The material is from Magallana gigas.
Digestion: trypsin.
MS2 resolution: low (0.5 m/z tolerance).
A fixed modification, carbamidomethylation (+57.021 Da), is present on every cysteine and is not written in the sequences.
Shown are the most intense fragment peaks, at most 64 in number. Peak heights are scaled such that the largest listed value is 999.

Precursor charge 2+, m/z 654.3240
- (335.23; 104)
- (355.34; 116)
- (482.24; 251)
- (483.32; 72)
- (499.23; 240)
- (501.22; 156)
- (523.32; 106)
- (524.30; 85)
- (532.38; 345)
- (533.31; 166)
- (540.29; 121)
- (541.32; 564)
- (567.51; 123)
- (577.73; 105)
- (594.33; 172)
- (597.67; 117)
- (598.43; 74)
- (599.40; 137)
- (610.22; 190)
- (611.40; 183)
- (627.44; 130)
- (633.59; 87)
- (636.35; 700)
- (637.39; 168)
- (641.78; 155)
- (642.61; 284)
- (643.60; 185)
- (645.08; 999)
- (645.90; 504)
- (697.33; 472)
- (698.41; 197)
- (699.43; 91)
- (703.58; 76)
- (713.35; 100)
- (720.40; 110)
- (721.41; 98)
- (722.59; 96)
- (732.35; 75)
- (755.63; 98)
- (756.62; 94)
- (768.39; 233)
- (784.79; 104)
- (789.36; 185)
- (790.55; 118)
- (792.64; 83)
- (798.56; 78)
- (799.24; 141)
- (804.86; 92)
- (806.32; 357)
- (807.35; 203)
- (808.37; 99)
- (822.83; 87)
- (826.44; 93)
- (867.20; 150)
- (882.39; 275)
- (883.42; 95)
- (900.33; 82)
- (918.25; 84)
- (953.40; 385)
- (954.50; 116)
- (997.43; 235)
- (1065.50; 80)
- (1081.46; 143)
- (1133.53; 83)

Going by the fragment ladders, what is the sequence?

Precursor m/z 654.3240, charge 2+, neutral mass 1306.633 Da.

y ions in order from the C-terminus, measured from water plus a proton (19.018):
y2 335.23: +316.21 = a gap (could be C(+57.02) + R, in either order)
y3 482.24: +147.01 = F
y4 610.22: +127.98 = K/Q
y5 697.33: +87.11 = S
y6 768.39: +71.06 = A
y7 882.39: +114.00 = N
y8 953.40: +71.01 = A
y9 1081.46: +128.06 = K/Q
Last y ion to MH+: 226.18 = a gap (could be E + P, or L/I + L/I, in either order)

The b-ion series, read from the N-terminus, with a start of 1.007 (one proton):
b? 355.34: +354.33 = an unread stretch
b? 540.29: +184.95 = a gap (could be A + N, or G + K/Q, in either order)
b? 826.44: +286.15 = an unread stretch
b? 1133.53: +307.09 = a gap (could be C(+57.02) + F, or C(+57.02) + M(+15.99), in either order)
Between the last b ion and the whole peptide (MH+ - H2O): 156.10 = R

From b 1133.53, y 335.23 and the neutral mass: 160.11 = C(+57.02)

Sequence with mass gaps: (226.18 Da)(K/Q)ANAS(K/Q)FCR.

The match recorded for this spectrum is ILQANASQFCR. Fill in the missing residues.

226.18 Da is IL, whose residues add up to 226.168.
Peptide mass: 1306.645 Da (calculated).

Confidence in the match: 90%
Peak labels:
y2 335.23
b3 355.34
y3 482.24
y3 M+1 483.32
b5-NH3 523.32
y9-H2O 2+ 532.38
b5 540.29
y9 2+ 541.32
b6-NH3 594.33
y4 610.22
prec-H2O 2+ 645.08
y5 697.33
y6 768.39
a8 798.56
b8 826.44
y7 882.39
y7 M+1 883.42
y8 953.40
y8 M+1 954.50
y9 1081.46
b10 1133.53